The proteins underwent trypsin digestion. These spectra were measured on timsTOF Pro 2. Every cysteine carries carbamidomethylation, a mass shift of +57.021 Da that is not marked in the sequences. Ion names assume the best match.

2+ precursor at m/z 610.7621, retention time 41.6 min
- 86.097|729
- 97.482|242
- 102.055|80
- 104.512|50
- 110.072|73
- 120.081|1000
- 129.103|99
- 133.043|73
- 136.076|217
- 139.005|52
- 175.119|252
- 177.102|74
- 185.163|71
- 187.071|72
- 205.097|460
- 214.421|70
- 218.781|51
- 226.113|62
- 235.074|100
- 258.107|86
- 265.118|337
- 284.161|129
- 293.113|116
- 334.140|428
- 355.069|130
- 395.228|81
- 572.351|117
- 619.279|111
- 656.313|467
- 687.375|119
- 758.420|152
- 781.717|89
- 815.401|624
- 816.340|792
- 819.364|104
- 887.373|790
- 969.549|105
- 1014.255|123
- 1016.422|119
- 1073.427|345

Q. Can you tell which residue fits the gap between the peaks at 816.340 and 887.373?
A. The spacing of 71.033 matches alanine (A), whose residue mass is 71.037.

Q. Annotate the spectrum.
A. y1 +R = 175.119; y5 = 656.313; y6 +C = 816.340; y7 +A = 887.373; y8 +E = 1016.422; y9 +G = 1073.427; b2 +FG = 205.097; b3 +E = 334.140; a2 = 177.102; internal GE = 187.071; internal GEA = 258.107; imm(E) = 102.055; imm(F) = 120.081; imm(C(cam)) = 133.043; imm(Y) = 136.076

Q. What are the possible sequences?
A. FGEACGNYFR [near certain, 99%]

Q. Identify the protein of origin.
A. Aminopeptidase (GSPATT00019968001, A0DTA8), residues 498 to 507 (shared; other genes: 1).

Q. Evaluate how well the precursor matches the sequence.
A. The calculated m/z comes out at 610.7613, for an error of +1.3 ppm.